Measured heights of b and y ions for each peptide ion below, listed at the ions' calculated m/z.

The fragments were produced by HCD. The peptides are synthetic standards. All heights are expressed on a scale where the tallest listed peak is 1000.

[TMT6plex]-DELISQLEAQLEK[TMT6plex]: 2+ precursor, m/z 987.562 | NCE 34
345.197: 350 = b1
376.276: 990 = y1
474.240: 690 = b2
505.318: 410 = y2
587.324: 1000 = b3
618.402: 430 = y3
700.408: 940 = b4
746.461: 280 = y4
787.440: 320 = b5
817.498: 530 = y5
915.498: 430 = b6
946.541: 410 = y6
1028.583: 300 = b7
1059.625: 340 = y7
1157.625: 390 = b8
1187.683: 170 = y8
1228.662: 240 = b9
1274.715: 750 = y9
1356.721: 190 = b10
1387.799: 220 = y10
1469.805: 90 = b11
1500.883: 100 = y11
1598.848: 120 = b12
1629.926: 40 = y12

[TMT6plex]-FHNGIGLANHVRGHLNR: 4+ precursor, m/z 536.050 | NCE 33
175.119: 480 = y1
257.652: 300 = b2++
289.162: 110 = y2
314.674: 720 = b3++
343.185: 950 = b4++
368.204: 30 = y9+++
376.717: 70 = y6++
399.727: 20 = b5++
402.246: 70 = y3
426.252: 40 = y7++
428.237: 80 = b6++
494.781: 80 = y8++
514.298: 620 = b2
539.305: 50 = y4
551.802: 120 = y9++
577.319: 30 = b9++
587.321: 330 = y10++
596.326: 180 = y5
628.340: 110 = b3
643.863: 130 = y11++
656.361: 40 = b16+++
672.374: 1000 = y12++
685.362: 220 = b4
695.383: 30 = b11++
728.916: 110 = y13++
757.427: 160 = y14++
798.446: 50 = b5
814.448: 60 = y15++
855.467: 30 = b6

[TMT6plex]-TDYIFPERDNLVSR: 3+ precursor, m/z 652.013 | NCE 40
175.119: 510 = y1
262.151: 100 = y2
331.218: 80 = b1
361.219: 80 = y3
430.241: 150 = y7++
446.245: 960 = b2
474.303: 70 = y4
543.289: 100 = y9++
588.346: 420 = y5
609.308: 1000 = b3
616.823: 60 = y10++
626.332: 40 = b8++
673.365: 40 = y11++
683.846: 110 = b9++
703.373: 170 = y6
722.392: 590 = b4
740.867: 280 = b10++
754.896: 360 = y12++
797.409: 120 = b11++
812.410: 60 = y13++
846.943: 40 = b12++
859.474: 10 = y7
869.461: 220 = b5
890.459: 80 = b13++
1085.570: 30 = y9
1095.556: 40 = b7
1232.638: 10 = y10
1508.786: 10 = y12

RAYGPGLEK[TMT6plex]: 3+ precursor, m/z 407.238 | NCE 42
228.146: 50 = b2
376.276: 1000 = y1
391.209: 100 = b3
448.230: 910 = b4
505.318: 760 = y2
545.283: 100 = b5
602.305: 840 = b6
618.402: 60 = y3
675.424: 120 = y4
715.389: 30 = b7

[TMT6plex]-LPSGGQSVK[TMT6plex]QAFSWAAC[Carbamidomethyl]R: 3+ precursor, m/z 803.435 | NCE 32
175.119: 130 = y1
335.150: 20 = y2
343.254: 1000 = b1
406.187: 30 = y3
440.307: 10 = b2
477.224: 40 = y4
527.339: 20 = b3
584.361: 10 = b4
641.382: 10 = b5
656.903: 110 = b9++
663.303: 30 = y5
720.932: 100 = b10++
727.382: 70 = y10++
750.335: 60 = y6
756.451: 110 = b11++
769.441: 30 = b6
776.916: 40 = y11++
820.432: 40 = y12++
829.985: 80 = b12++
856.473: 20 = b7
873.501: 70 = b13++
884.462: 20 = y13++
897.404: 50 = y7
912.972: 20 = y14++
941.483: 50 = y15++
966.541: 40 = b14++
968.441: 50 = y8
984.999: 30 = y16++
1002.059: 60 = b15++
1033.526: 890 = y17++
1037.578: 40 = b16++
1096.499: 40 = y9
1117.593: 40 = b17++

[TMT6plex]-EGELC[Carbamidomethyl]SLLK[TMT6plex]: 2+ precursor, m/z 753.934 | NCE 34
359.213: 570 = b1
376.276: 1000 = y1
416.234: 140 = b2
489.360: 460 = y2
545.277: 710 = b3
602.444: 210 = y3
658.361: 370 = b4
689.476: 330 = y4
818.392: 260 = b5
849.507: 400 = y5
905.424: 280 = b6
962.591: 330 = y6
1018.508: 390 = b7
1091.633: 70 = y7
1131.592: 350 = b8
1148.655: 370 = y8

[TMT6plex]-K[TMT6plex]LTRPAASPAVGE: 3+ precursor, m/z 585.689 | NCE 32
148.060: 110 = y1
205.082: 260 = y2
304.150: 40 = y3
472.240: 10 = y5
479.334: 10 = b4++
598.898: 20 = b7++
642.414: 140 = b8++
690.940: 40 = b9++
726.459: 1000 = b10++
775.993: 270 = b11++
804.503: 90 = b12++

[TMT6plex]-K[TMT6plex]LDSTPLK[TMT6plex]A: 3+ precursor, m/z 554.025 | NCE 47
294.218: 150 = b1++
329.228: 20 = y4++
350.760: 60 = b2++
408.273: 1000 = b3++
447.313: 410 = y2
451.789: 160 = b4++
502.313: 170 = b5++
550.839: 20 = b6++
560.397: 180 = y3
587.428: 150 = b1
607.381: 20 = b7++
657.450: 440 = y4
700.512: 20 = b2
758.497: 40 = y5
815.539: 170 = b3
845.529: 70 = y6
902.571: 50 = b4
1003.619: 50 = b5
1073.640: 30 = y8

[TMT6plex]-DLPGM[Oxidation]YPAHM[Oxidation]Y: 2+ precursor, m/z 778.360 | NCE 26
329.117: 150 = y2
345.197: 170 = b1
458.281: 300 = b2
466.175: 320 = y3
537.213: 30 = y4
555.334: 20 = b3
606.265: 10 = y10++
612.355: 50 = b4
614.305: 1000 = b9++
634.265: 360 = y5
687.823: 620 = b10++
759.391: 280 = b5
797.329: 70 = y6
922.454: 480 = b6
1001.386: 10 = y8
1019.507: 30 = b7
1090.544: 440 = b8
1098.438: 110 = y9
1211.522: 40 = y10
1227.603: 80 = b9